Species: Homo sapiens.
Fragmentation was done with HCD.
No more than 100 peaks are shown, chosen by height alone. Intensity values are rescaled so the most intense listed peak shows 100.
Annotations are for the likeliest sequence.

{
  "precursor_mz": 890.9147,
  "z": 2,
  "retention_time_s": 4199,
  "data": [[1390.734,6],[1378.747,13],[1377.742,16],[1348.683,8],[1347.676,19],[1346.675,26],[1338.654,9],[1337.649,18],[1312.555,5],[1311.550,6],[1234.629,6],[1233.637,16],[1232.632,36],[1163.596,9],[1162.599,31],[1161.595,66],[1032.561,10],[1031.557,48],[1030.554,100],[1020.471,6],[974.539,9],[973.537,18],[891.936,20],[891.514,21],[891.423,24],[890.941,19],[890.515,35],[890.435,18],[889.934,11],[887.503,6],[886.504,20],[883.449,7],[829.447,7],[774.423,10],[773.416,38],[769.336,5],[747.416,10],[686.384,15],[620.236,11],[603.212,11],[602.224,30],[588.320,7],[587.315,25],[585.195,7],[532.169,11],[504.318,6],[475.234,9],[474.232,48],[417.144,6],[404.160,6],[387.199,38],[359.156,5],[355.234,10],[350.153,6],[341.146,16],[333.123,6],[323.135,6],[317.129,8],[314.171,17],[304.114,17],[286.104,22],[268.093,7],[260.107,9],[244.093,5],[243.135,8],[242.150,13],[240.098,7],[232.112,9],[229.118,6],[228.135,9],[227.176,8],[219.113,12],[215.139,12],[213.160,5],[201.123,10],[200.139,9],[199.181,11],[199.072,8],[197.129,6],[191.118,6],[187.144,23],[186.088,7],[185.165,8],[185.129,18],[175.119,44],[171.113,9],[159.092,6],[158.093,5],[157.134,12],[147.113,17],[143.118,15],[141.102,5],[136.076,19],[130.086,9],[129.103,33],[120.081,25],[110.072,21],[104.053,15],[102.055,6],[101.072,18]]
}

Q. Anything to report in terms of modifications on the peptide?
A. Yes. Mods: deamidation on Q1.

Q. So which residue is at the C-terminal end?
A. Arginine, R.

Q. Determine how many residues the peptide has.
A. Residue count: 17.

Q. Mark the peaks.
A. y1 = 175.119; y3 = 387.199; y4 = 474.232; y5 = 587.315; y6 = 686.384; y7 = 773.416; y8 = 886.504; y9 = 973.537; y10 = 1030.554; y11 = 1161.595; y12 = 1232.632; y13 = 1346.675; b3 = 304.114; b6 = 620.236; y1-NH3 = 158.093; b2-H2O = 199.072; b3-H2O = 286.104; b4-H2O = 417.144; b5-NH3 = 532.169; b6-H2O = 602.224; b6-NH3 = 603.212; a1 = 102.055; internal-VL-CO = 185.165; internal-NA = 186.088; internal-SL = 201.123; internal-VL = 213.160; internal-AMG = 260.107; internal-MNA = 317.129; internal-SMN = 333.123; internal-SMNA = 404.160; imm(M) = 104.053; y4 13C = 475.234; y5 13C = 588.320; y7 13C = 774.423; y8 13C = 887.503; y9 13C = 974.539; y10 13C = 1031.557; y10 13C2 = 1032.561; y11 13C = 1162.599; y11 13C2 = 1163.596; y12 13C = 1233.637; y13 13C = 1347.676; y13 13C2 = 1348.683

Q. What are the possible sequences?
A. Q[+0.9840]SSMNAMGSLSVLSPDR
Confidence: near certain
Other contenders: none close

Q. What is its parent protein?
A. Stalled ribosome sensor GCN1 (GCN1, Q92616), residues 721 to 737.